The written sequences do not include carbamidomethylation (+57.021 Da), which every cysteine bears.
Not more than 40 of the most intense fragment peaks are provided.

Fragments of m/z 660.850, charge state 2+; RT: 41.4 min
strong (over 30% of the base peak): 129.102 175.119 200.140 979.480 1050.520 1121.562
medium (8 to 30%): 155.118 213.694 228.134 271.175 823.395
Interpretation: AKAAGVSEAVFDR
P(correct): 0.90
Formula: C57H93N17O19 | Calculated monoisotopic mass: 1319.6834 Da | Intensity explained: 70% | Backbone bonds with an ion: 5 of 12 | Observed mass: 1319.685 Da | Order taken from the database: A1-K2, G5-V6, S7-D12
Marked peaks: 1121.562 y11; 979.480 y9; 1050.520 y10; 200.140 b2; 175.119 y1; 823.395 y7; 228.134 internal AGV; 271.175 b3

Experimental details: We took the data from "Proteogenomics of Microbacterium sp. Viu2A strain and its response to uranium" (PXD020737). The sample originates from Microbacterium sp. Proteolysis was carried out with trypsin. Instrument used: Q Exactive HF.